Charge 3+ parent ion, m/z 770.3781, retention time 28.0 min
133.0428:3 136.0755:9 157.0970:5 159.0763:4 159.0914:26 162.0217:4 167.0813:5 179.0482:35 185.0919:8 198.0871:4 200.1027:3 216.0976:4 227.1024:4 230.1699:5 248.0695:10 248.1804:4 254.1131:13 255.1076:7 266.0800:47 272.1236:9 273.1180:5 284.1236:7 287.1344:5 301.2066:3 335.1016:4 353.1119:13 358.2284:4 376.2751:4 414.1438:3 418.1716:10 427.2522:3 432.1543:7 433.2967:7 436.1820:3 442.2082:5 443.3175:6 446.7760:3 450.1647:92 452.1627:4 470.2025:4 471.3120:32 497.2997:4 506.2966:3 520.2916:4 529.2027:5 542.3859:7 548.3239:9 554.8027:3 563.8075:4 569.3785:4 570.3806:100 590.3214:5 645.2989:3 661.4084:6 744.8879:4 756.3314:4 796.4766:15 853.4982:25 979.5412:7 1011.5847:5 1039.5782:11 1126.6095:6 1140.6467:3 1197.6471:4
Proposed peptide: (+229.16)-AGIVPEGWSAQYGNTVPSSC(+57.02) (prob. 0.90)
Theoretical neutral mass: 2308.0997 Da
Bond coverage: 13 of 19
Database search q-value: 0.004
From protein: Glucoamylase (CTHT_0002240, G0RZA2)
Location: 501-520
Species: Chaetomium thermophilum
Specificity: one end was not made by the enzyme
Peak labels: imm(C(cam)) 133.0428, imm(Y) 136.0755, internal PS-CO 157.0970, internal SA 159.0763, imm(W) 159.0914, internal PS-H2O 167.0813, y1+ 179.0482, internal PS 185.0919, internal NT-H2O 198.0871, internal AQ 200.1027, internal NT 216.0976, internal PE 227.1024, cleaved tag 230.1699, y2-H2O+ 248.0695, internal PSS-H2O 254.1131, internal GNT-H2O 255.1076, y2+ 266.0800, internal PSS 272.1236, internal GNT 273.1180, internal PEG 284.1236, internal SAQ 287.1344, b1+ 301.2066, y3-H2O+ 335.1016, y3+ 353.1119, b2+ 358.2284, y4-H2O+ 432.1543, internal YGNT 436.1820, a3+ 443.3175, y4+ 450.1647, internal PEGW 470.2025, b3+ 471.3120, a4+ 542.3859, b4+ 570.3806, b6+ 796.4766, b7+ 853.4982, a8+ 1011.5847, b8+ 1039.5782, b9+ 1126.6095, b10+ 1197.6471

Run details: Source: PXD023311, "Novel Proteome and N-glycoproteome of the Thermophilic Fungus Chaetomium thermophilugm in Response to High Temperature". The specimen is from Thermochaetoides thermophila. Sample details: strain: CGMCC 3.17990; material: mycelium; medium: CCM medium; time: 3 days growth; temperature: 30, 50 and 55 °C mixed in one TMT set; fraction: 5. Protease used: trypsin. Instrument: Q Exactive Plus, HCD.